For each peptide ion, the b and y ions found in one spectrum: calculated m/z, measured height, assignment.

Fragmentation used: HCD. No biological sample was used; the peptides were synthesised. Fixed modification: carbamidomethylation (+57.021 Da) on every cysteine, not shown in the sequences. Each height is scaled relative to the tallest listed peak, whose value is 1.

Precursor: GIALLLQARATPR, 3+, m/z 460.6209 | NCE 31
	[171.1128,0.17] "b2"
	[175.1190,0.03] "y1"
	[242.1499,0.11] "b3"
	[272.1717,0.01] "y2"
	[300.6824,0.01] "y5^2"
	[336.2010,0.01] "y6^2"
	[355.2340,0.02] "b4"
	[373.2194,0.01] "y3"
	[400.2303,0.04] "y7^2"
	[444.2565,0.01] "y4"
	[456.7723,0.23] "y8^2"
	[468.3181,0.01] "b5"
	[513.3143,0.42] "y9^2"
	[569.8564,0.34] "y10^2"
	[605.3749,1.00] "y11^2"
	[671.3947,0.01] "y6"
	[799.4533,0.01] "y7"

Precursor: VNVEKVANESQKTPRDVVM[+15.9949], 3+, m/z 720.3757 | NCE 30
	[166.0532,0.74] "y1"
	[214.1186,1.00] "b2"
	[313.1870,0.23] "b3"
	[442.2296,0.18] "b4"
	[588.8057,0.16] "y10^2"
	[669.3930,0.17] "b6"
	[714.3781,0.33] "b13^2"
	[732.3709,0.63] "y6"
	[745.8670,0.43] "y13^2"
	[795.4012,0.59] "y14^2"
	[833.4186,0.49] "y7"
	[859.4487,0.54] "y15^2"
	[923.9700,0.58] "y16^2"
	[961.5135,0.17] "y8"
	[973.5042,0.42] "y17^2"
	[997.5369,0.30] "b18^2"

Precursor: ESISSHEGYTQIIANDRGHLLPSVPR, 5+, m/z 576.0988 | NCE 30
	[175.1190,0.03] "y1"
	[217.0819,0.03] "b2"
	[272.1717,0.06] "y2"
	[278.1661,0.35] "y5^2"
	[334.7081,0.02] "y6^2"
	[371.2401,0.03] "y3"
	[458.2722,0.14] "y4"
	[477.9320,0.01] "y13^3"
	[515.6267,0.03] "y14^3"
	[546.2357,0.02] "b10^2"
	[553.3214,0.05] "y15^3"
	[555.3250,1.00] "y5"
	[566.3409,0.04] "y10^2"
	[623.8544,0.01] "y11^2"
	[629.6901,0.01] "y17^3"
	[668.4090,0.07] "y6"
	[680.8759,0.07] "y12^2"
	[699.3312,0.02] "b19^3"
	[716.3944,0.39] "y13^2"
	[772.9364,0.30] "y14^2"
	[781.4930,0.02] "y7"
	[829.4785,0.12] "y15^2"
	[893.5078,0.01] "y16^2"
	[1048.4932,0.01] "b19^2"

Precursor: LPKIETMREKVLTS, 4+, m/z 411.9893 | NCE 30
	[106.0499,0.19] "y1"
	[207.0975,0.27] "y2"
	[211.1441,0.03] "b2"
	[320.1816,0.01] "y3"
	[339.2391,0.11] "b3"
	[442.5918,0.04] "b11^3"
	[452.3231,0.01] "b4"
	[478.9377,0.06] "y12^3"
	[511.2886,1.00] "y13^3"
	[532.7921,0.05] "y9^2"
	[549.8024,0.04] "b9^2"
	[597.3134,0.16] "y10^2"
	[613.8499,0.03] "b10^2"
	[653.8554,0.51] "y11^2"
	[663.3841,0.19] "b11^2"
	[717.9029,0.33] "y12^2"
	[1064.5769,0.02] "y9"
	[1193.6195,0.02] "y10"

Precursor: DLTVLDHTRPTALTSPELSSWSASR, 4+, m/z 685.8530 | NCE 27
	[175.1190,0.03] "y1"
	[229.1183,0.02] "b2"
	[262.1510,0.04] "y2"
	[303.6534,0.07] "y5^2"
	[330.1660,0.02] "b3"
	[333.1881,0.11] "y3"
	[347.1694,0.04] "y6^2"
	[390.6854,0.03] "y7^2"
	[420.2201,0.43] "y4"
	[429.2344,0.02] "b4"
	[447.2274,0.03] "y8^2"
	[526.2802,0.02] "b9^2"
	[560.2751,0.09] "y10^2"
	[606.2994,0.40] "y5"
	[616.6548,0.01] "b17^3"
	[625.3304,0.01] "b11^2"
	[654.3495,0.04] "b18^3"
	[657.3454,0.02] "b6"
	[660.8489,0.03] "b12^2"
	[683.3601,0.07] "b19^3"
	[693.3315,0.36] "y6"
	[717.3910,0.06] "b13^2"
	[746.3755,0.02] "y14^2"
	[767.9149,0.11] "b14^2"
	[771.3925,0.02] "y21^3"
	[780.3635,0.47] "y7"
	[794.4043,0.05] "b7"
	[804.4153,0.02] "y22^3"
	[811.4308,0.40] "b15^2"
	[893.4476,0.11] "y8"
	[895.4520,0.03] "b8"
	[924.4785,1.00] "b17^2"
	[981.0206,0.15] "b18^2"
	[1022.4902,0.02] "y9"
	[1024.5366,0.08] "b19^2"
	[1051.5531,0.03] "b9"
	[1068.0526,0.04] "b20^2"
	[1119.5430,0.01] "y10"
	[1433.7747,0.01] "b13"
	[1621.8544,0.01] "b15"

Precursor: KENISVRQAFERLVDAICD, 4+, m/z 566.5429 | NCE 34
	[134.0448,0.49] "y1"
	[243.1396,0.01] "b4^2"
	[258.1448,0.01] "b2"
	[294.0754,0.71] "y2"
	[372.1878,0.01] "b3"
	[407.1595,0.01] "y3"
	[414.2403,0.02] "b7^2"
	[485.2718,0.01] "b4"
	[513.7881,0.01] "b9^2"
	[524.6266,0.01] "b13^3"
	[557.6494,0.02] "b14^3"
	[587.3224,0.01] "b10^2"
	[595.9917,0.69] "b15^3"
	[619.6708,1.00] "b16^3"
	[651.8437,0.02] "b11^2"
	[657.3654,0.23] "b17^3"
	[710.7090,0.02] "b18^3"
	[729.8942,0.02] "b12^2"
	[786.4363,0.01] "b13^2"
	[827.4734,0.01] "b7"
	[835.9705,0.01] "b14^2"
	[893.4839,0.36] "b15^2"
	[929.0025,0.72] "b16^2"
	[985.5446,0.12] "b17^2"